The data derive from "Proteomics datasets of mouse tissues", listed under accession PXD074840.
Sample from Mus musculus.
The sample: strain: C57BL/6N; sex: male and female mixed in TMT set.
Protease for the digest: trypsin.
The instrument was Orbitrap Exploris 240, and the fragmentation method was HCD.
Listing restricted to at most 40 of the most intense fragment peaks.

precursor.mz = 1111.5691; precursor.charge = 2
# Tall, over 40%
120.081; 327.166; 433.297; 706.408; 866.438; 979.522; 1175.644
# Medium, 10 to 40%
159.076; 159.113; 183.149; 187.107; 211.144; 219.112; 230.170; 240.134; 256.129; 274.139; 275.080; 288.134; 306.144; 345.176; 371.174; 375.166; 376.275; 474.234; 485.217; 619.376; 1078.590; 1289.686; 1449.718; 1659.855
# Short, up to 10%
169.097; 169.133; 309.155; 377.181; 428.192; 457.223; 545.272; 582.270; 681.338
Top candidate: SVSAFAPIC(cam)NPVLC(cam)SWGK(tmt) (near certain)
PTMs: carbamidomethylation on C9, carbamidomethylation on C14 and a TMT 6/10/11-plex tag on K18
Chemical formula: C97[13C]4H157N24[15N]O27S2
Calculated monoisotopic mass: 2221.1227 Da
Mass error: +0.4 ppm
Matched intensity: 95%
Protein: S-formylglutathione hydrolase (Esd, Q9R0P3)
Protein positions: 168-185
Organism: Mus musculus
Measured neutral mass: 2221.124 Da
Residues whose order the peaks leave open: S1-V2, F5-A6, P7-I8
Identified fragments: 120.081 immonium F | 159.076 internal SA | 159.113 a2 | 169.097 b2-H2O | 183.149 internal PI-CO | 187.107 b2 | 211.144 internal PI | 219.112 internal AF | 230.170 cleaved tag | 256.129 b3-H2O | 274.139 b3 | 275.080 internal C(cam)N | 288.134 internal SAF-H2O | 306.144 internal SAF | 327.166 b4-H2O | 345.176 b4 | 371.174 internal PIC(cam) | 376.275 y1 | 377.181 internal SAFA | 433.297 y2 | 474.234 b5-H2O | 485.217 internal PIC(cam)N | 545.272 b6-H2O | 582.270 internal PIC(cam)NP | 619.376 y3 | 681.338 internal PIC(cam)NPV | 706.408 y4 | 866.438 y5 | 979.522 y6 | 1078.590 y7 | 1175.644 y8 | 1289.686 y9 | 1449.718 y10 | 1659.855 y12